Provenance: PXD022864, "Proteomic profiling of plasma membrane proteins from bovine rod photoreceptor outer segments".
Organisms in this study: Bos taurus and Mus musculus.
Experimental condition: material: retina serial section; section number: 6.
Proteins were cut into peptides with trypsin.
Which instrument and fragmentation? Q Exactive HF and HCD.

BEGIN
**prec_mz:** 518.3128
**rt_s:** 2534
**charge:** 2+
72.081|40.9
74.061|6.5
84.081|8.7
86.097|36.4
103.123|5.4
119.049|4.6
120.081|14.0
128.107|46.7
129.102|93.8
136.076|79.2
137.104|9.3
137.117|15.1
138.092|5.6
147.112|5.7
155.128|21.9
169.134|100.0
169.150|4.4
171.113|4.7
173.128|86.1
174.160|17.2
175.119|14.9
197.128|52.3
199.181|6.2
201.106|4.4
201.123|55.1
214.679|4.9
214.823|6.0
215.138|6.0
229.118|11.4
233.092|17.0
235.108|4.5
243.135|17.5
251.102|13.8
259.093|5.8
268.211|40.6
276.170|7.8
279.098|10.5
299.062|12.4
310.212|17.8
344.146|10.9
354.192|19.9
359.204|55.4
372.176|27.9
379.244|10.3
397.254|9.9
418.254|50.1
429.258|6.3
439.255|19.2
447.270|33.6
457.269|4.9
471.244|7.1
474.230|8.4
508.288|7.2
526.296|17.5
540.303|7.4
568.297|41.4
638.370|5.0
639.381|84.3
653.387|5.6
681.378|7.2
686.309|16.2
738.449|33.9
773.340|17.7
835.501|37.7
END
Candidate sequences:
1. VTPVLEEIK[Label:13C(6)15N(2)], 99%
PTMs: a heavy SILAC label on K9
Chemical formula: C41[13C]6H82N8[15N]2O15
Theoretical neutral mass: 1034.6103 Da
Error: +0.7 ppm
Bond coverage: 6 of 8
Source protein: Prominin-1 (Prom1, O54990)
Protein positions: 250-258
Species: Mus musculus
Ions assigned: 155.128 y1 | 268.211 y2 | 397.254 y3 | 526.296 y4 | 738.449 y6 | 835.501 y7 | 418.254 y7^2 | 201.123 b2 | 137.117 y1-H2O | 379.244 y3-H2O | 508.288 y4-H2O | 173.128 a2 | 310.212 internal PVL | 372.176 internal LEE | 439.255 internal PVLE | 471.244 internal VLEE | 568.297 internal PVLEE | 681.378 internal PVLEEI | 72.081 imm(V) | 74.061 imm(T) | 86.097 imm(L/I)